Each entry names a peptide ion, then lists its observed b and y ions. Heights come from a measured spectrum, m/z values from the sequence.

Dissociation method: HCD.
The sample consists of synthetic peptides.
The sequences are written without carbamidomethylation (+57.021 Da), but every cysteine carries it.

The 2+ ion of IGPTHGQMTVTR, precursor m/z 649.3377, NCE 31
171.113 = 5 b2
175.119 = 7 y1
276.167 = 4 y2
369.213 = 2 b4
375.235 = 2 y3
465.235 = 41 y8^2+
476.283 = 3 y4
506.272 = 12 b5
511.758 = 2 b10^2+
515.759 = 9 y9^2+
562.282 = 1 b11^2+
563.294 = 3 b6
564.285 = 70 y10^2+
592.796 = 100 y11^2+
607.323 = 7 y5
691.352 = 2 b7
735.382 = 8 y6
792.403 = 51 y7
822.393 = 2 b8
929.462 = 24 y8
1022.509 = 2 b10
1030.510 = 8 y9
1123.556 = 1 b11
1127.563 = 3 y10
1184.584 = 2 y11

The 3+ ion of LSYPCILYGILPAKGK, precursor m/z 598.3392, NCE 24
147.113 = 1 y1
201.123 = 19 b2
204.134 = 1 y2
250.663 = 4 y5^2+
307.205 = 3 y6^2+
332.229 = 1 y3
363.747 = 1 y7^2+
364.187 = 3 b3
392.258 = 2 y8^2+
403.266 = 1 y4
461.239 = 1 b4
473.790 = 4 y9^2+
500.319 = 25 y5
530.332 = 1 y10^2+
586.874 = 1 y11^2+
613.403 = 8 y6
621.270 = 1 b5
666.889 = 3 y12^2+
715.415 = 100 y13^2+
726.487 = 2 y7
734.354 = 3 b6
783.509 = 8 y8
796.947 = 49 y14^2+
823.952 = 1 b15^2+
840.463 = 31 y15^2+
847.438 = 2 b7
946.572 = 5 y9
1010.502 = 1 b8
1059.656 = 1 y10
1067.523 = 3 b9
1172.740 = 1 y11
1180.607 = 2 b10

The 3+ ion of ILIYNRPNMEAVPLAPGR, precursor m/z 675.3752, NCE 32
175.119 = 21 y1
227.175 = 49 b2
257.161 = 4 y5^2+
305.687 = 23 y6^2+
329.193 = 11 y3
400.230 = 12 y4
513.314 = 12 y5
610.367 = 96 y6
704.380 = 6 y13^2+
761.401 = 12 y14^2+
780.473 = 4 y8
842.933 = 53 y15^2+
899.475 = 100 y16^2+
956.017 = 25 y17^2+
1315.683 = 14 b11
1414.751 = 6 b12